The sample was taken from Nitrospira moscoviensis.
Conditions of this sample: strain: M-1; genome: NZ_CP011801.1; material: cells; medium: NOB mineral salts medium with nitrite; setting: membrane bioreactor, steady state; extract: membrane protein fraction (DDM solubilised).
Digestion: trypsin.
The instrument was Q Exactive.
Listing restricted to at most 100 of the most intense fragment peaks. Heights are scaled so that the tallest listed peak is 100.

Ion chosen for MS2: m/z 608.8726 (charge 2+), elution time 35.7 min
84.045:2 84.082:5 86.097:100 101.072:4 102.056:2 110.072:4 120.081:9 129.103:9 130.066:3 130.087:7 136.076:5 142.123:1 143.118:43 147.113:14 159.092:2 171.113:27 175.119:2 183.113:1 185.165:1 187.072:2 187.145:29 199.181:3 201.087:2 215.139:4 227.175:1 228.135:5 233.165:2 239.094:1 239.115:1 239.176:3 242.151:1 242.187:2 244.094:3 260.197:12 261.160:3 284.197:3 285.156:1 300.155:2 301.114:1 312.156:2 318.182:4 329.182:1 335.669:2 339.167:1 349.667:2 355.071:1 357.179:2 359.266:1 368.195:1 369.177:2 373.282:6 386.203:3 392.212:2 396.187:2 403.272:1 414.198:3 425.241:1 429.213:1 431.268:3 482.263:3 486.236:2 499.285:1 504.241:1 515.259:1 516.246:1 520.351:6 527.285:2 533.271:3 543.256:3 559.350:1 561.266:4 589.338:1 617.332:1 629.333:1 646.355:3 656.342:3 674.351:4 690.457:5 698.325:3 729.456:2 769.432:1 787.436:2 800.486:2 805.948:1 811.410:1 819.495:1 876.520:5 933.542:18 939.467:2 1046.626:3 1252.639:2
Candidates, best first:
1. GLLGGEGLFILK 0.99
Intensity explained: 69%; Bond coverage: 9 of 11; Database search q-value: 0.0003; From protein: TIGR00266 family protein (NITMOv2_4561, A0A0K2GJ25); Organism: Nitrospira moscoviensis; Precursor neutral mass: 1215.731 Da
Fragment ions: y1 at 147.113, y2 at 260.197, y3 at 373.282, y4 at 520.351, y6 at 690.457, y7 at 819.495, y8 at 876.520, y9 at 933.542, y10 at 1046.626, b2 at 171.113, b3 at 284.197, b6 at 527.285, y1-H2O at 129.103, y1-NH3 at 130.087, y2-H2O at 242.187, a2 at 143.118, a6 at 499.285, GE internal at 187.072, LL-CO internal at 199.181, LL internal at 227.175, LGG internal at 228.135, LF-CO internal at 233.165, GGE internal at 244.094, LF internal at 261.160, EGL internal at 300.155, GGEG internal at 301.114, GLF internal at 318.182, LGGE internal at 357.179, GLFI internal at 431.268, Imm-E-H2O at 84.045, Imm-K-NH3 at 84.082, Imm-L/I at 86.097, Imm-E at 102.056, Imm-F at 120.081